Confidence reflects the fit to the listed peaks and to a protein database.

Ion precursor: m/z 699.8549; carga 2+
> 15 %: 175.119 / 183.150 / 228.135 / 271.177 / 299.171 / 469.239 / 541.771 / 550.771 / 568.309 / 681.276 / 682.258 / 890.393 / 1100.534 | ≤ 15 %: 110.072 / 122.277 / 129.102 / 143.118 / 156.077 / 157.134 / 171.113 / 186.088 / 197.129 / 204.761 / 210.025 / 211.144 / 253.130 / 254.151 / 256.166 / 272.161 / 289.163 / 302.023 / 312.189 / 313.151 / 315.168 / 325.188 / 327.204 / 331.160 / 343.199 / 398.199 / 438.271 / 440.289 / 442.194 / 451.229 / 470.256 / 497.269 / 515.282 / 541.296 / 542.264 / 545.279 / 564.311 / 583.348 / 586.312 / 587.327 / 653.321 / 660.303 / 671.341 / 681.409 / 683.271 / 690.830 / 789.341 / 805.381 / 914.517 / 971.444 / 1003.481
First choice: GLGAPLTEDQQNR
P(correct): 99%
Monoisotopic mass: 1397.6899 Da; Intensity explained: 49%; Bonds covered: 10 of 12; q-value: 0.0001; Source protein: TRIO and F-actin-binding protein (TRIOBP, Q9H2D6); Residues: 2009-2021; Observed mass: 1397.695 Da; Residues the ladder does not order: T7-E8
What each peak is: 175.12 (y1 +R); 289.16 (y2 +N); 545.28 (y4 +QQ); 660.30 (y5 +D); 890.39 (y7 +TE); 1003.48 (y8 +L); 1100.53 (y9 +P); 550.77 (y9++); 671.34 (y12++ +LGA); 171.11 (b2 +GL); 228.14 (b3 +G); 299.17 (b4 +A); 541.77 (y9-H2O++); 143.12 (a2); 271.18 (a4); 183.15 (internal PL-CO); 211.14 (internal PL)

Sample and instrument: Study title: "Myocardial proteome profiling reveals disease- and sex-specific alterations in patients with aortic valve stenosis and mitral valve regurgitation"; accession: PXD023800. Organism of origin: Homo sapiens. Left ventricular myocardial biopsies from patients with aortic valve stenosis, mitral valve regurgitation and healthy donor hearts were profiled by label-free proteomics to find disease- and sex-specific protein changes. Individual samples were measured on an Orbitrap Fusion, and a pooled reference peptide mix from all groups was measured on a Q Exactive HF-X. Sample conditions: run type: pooled QC; method: Q Exactive HF-X, label-free data-dependent acquisition, unfractionated. The proteins had been digested by trypsin. For these spectra the fragmentation method was HCD.